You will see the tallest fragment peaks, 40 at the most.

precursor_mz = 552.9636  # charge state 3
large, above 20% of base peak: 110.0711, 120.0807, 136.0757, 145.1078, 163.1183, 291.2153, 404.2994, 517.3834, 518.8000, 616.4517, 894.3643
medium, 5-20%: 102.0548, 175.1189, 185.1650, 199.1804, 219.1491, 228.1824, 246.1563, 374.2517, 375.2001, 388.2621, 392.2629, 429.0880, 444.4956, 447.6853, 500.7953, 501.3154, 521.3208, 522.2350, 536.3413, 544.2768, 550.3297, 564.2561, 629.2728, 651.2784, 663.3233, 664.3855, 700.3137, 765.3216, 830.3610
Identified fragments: 102.0548: imm. E, 120.0807: imm. F, 145.1078: whole tag, 246.1563: b1, 291.2153: y1, 375.2001: b2, 404.2994: y2, 517.3834: y3, 522.2350: b3, 616.4517: y4, 651.2784: b4, 765.3216: b5, 830.3610: b6-CH4SO, 894.3643: b6
Peptide call: [+144.1021]-TEM[+15.9949]ENEFVLIK[+144.1021] (confident)
Precursor error: +0.3 ppm
Bonds covered: 10 of 10
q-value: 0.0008
Source protein: Keratin, type II cytoskeletal 8 (KRT8, P05787)
Taxon: Homo sapiens
Neutral mass: 1655.869 Da

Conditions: The sample analysed here came from Homo sapiens. Experimental condition: strain: HCT116; material: cells; health: colorectal cancer; itraq mix: metastatic clone (116, 117) vs non-metastatic parent clone (114, 115). Digestion protease: trypsin. Run on LTQ Orbitrap Velos.